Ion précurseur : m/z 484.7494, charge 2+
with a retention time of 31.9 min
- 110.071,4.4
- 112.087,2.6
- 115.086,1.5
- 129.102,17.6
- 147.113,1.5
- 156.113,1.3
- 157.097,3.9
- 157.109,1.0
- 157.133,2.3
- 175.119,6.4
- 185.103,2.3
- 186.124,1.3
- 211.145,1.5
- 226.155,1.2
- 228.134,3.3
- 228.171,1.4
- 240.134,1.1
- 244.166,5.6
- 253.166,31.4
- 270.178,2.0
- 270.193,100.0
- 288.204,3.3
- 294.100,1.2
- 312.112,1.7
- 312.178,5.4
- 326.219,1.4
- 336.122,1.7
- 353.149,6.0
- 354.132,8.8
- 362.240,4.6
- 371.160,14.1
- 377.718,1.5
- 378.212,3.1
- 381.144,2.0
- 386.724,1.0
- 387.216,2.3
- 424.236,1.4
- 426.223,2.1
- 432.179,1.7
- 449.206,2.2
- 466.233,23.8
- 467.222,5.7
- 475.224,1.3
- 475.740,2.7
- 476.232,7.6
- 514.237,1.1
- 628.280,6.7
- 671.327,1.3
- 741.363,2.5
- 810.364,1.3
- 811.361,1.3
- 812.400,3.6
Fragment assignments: 110.07 H immonium, 112.09 R-NH3 immonium, 129.10 a2, 157.10 b2, 157.11 y1-H2O, 175.12 y1, 228.13 b3, 312.18 y2, 475.74 p-H2O²⁺, 476.23 p-NH3²⁺, 514.24 y4, 628.28 y5, 741.36 y6, 812.40 y7
Proposed peptide: GVAINSDHR
Reliability: very strong, 99%
PTMs: none; Calculated monoisotopic mass: 967.4835 Da; Error: +0.7 ppm; Bonds covered: 6 of 8; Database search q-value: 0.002

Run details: The peptides result from digestion with trypsin. How were the spectra acquired? On Orbitrap Exploris 480, using HCD.